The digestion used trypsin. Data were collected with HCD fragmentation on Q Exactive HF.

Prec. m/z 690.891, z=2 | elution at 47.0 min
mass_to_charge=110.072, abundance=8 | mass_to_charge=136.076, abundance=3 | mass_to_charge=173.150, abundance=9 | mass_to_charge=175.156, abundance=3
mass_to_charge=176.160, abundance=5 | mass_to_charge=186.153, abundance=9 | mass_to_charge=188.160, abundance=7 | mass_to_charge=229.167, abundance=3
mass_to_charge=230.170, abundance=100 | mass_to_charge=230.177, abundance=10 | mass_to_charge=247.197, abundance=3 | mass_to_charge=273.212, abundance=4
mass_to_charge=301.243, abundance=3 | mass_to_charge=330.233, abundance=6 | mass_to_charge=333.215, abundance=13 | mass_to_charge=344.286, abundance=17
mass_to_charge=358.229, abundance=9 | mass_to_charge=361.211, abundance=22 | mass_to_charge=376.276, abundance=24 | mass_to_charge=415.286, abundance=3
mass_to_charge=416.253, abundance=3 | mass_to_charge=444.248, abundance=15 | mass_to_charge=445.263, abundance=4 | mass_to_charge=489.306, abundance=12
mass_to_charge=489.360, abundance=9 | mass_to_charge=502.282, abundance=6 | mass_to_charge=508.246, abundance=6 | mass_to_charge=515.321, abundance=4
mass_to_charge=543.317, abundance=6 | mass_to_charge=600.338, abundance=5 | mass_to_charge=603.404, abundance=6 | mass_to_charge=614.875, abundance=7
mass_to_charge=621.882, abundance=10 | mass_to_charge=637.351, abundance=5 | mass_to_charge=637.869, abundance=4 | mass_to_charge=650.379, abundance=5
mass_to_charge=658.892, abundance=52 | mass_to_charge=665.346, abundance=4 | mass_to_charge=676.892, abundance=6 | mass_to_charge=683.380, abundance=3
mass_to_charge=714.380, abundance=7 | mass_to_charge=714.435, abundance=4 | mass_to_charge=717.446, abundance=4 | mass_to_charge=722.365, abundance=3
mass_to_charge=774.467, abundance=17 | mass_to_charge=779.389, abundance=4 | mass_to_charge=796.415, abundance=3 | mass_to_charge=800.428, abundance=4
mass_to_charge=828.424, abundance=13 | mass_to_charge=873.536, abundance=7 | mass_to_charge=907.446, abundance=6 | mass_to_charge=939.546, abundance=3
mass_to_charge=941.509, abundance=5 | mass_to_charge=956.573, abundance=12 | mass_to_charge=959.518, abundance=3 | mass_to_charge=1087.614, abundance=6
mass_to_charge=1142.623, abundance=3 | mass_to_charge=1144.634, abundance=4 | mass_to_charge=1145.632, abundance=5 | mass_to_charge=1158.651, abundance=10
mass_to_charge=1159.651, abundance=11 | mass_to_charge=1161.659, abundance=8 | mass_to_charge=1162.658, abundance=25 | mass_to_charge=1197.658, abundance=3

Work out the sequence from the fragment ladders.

The precursor at m/z 690.891 with charge 2+ has a neutral mass of 1379.767 Da.

y series | from C-terminus | start H2O + H+ (19.018):
y1 376.276: +357.258 = K(+229.16)
y2 489.360: +113.084 = L/I
y3 603.404: +114.044 = N
y4 717.446: +114.042 = N
y5 774.467: +57.021 = G
y6 873.536: +99.069 = V
Step from the last y ion to MH+: 507.24 = perhaps D + Y, or M + M(+15.99), after taking off the terminal +229.16 (order unknown)

The b-ion series, read from the N-terminus, with a start of 1.007 (one proton):
b1 361.211: +360.204 = M with the terminal +229.16
b2 508.246: +147.035 = M(+15.99)

Answer: the peptide is (tmt)-MM(ox)VGNNLK(tmt), with calculated mass 1379.767 Da. Telling L from I takes more than these masses.

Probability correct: 98%
Annotation: 376.276 -> y(1); 489.360 -> y(2); 603.404 -> y(3); 717.446 -> y(4); 774.467 -> y(5); 873.536 -> y(6); 361.211 -> b(1); 508.246 -> b(2); 956.573 -> y(7)-CH4SO; 444.248 -> b(2)-CH4SO; 543.317 -> b(3)-CH4SO; 600.338 -> b(4)-CH4SO; 714.380 -> b(5)-CH4SO; 828.424 -> b(6)-CH4SO; 941.509 -> b(7)-CH4SO; 333.215 -> a(1); 658.892 -> prec-CH4SO++; 230.170 -> tag ion